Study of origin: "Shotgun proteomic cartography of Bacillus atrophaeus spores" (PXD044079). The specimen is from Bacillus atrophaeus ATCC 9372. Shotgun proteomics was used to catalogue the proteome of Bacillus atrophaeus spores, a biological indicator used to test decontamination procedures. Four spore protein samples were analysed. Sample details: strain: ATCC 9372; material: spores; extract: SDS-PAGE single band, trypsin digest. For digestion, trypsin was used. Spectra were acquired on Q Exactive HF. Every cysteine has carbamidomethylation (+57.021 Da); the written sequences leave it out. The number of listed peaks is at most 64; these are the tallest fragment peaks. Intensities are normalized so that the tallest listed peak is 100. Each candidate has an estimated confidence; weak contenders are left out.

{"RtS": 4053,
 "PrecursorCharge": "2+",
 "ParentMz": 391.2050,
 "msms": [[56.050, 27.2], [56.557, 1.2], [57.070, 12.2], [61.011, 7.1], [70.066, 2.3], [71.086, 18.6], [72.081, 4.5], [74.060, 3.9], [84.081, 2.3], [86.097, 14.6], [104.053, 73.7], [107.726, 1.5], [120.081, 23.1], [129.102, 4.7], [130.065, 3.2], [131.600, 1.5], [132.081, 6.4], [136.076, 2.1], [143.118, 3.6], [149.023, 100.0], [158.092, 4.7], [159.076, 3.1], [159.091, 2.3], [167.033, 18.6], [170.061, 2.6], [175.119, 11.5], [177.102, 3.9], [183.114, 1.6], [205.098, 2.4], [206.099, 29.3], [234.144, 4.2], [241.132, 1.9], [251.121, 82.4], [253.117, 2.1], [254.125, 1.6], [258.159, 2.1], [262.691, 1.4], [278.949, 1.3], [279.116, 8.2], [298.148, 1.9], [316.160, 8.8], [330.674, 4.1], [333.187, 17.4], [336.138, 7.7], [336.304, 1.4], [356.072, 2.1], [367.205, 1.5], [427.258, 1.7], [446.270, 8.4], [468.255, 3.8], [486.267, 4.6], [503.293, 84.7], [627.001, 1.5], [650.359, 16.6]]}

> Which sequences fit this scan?
MFGIGTR
Certainty: firm, 99%
Alternatives: none in contention

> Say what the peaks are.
{"y1": 175.119, "y3": 333.187, "y4": 446.270, "y5": 503.293, "y6": 650.359, "b2": 279.116, "b3": 336.138, "y1-NH3": 158.092, "y2-H2O": 258.159, "y3-NH3": 316.160, "y5-NH3": 486.267, "a2": 251.121, "internal-GT": 159.076, "internal-FG-CO": 177.102, "internal-FG": 205.098, "imm T": 74.060, "imm L/I": 86.097, "imm M": 104.053, "imm F": 120.081}